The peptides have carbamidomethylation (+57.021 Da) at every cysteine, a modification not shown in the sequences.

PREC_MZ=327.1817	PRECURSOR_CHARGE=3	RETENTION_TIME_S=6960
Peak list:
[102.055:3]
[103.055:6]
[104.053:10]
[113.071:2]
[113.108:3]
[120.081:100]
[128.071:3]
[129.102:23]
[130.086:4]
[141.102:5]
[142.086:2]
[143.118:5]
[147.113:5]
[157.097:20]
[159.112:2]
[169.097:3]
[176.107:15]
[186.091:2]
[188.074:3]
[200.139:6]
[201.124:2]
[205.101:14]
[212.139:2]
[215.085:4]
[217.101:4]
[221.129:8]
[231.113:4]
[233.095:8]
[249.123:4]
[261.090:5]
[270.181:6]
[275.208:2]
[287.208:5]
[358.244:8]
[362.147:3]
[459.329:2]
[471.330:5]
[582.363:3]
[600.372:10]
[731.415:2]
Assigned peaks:
147.113,y1+
275.208,y2+
471.330,y4+
600.372,y5+
731.415,y6+
249.123,b2+
129.102,y1-H2O+
130.086,y1-NH3+
582.363,y5-H2O+
231.113,b2-H2O+
221.129,a2+
205.101,int(TM-CO)
215.085,int(TM-H2O)
233.095,int(TM)
261.090,int(ME)
102.055,imm E
104.053,imm M
120.081,imm F
Hits:
* FTMEVPKK | secure, 99%
PTMs: none
Chemical formula: C45H74N10O12S
Error: +2.5 ppm
Explained intensity: 66%
Cleavages seen: 5 of 7
Precursor neutral mass: 978.523 Da

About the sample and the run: Biological source: Homo sapiens. Sample conditions: method: Q Exactive, LC-MS/MS. Digestion: trypsin. Fragmentation type: HCD.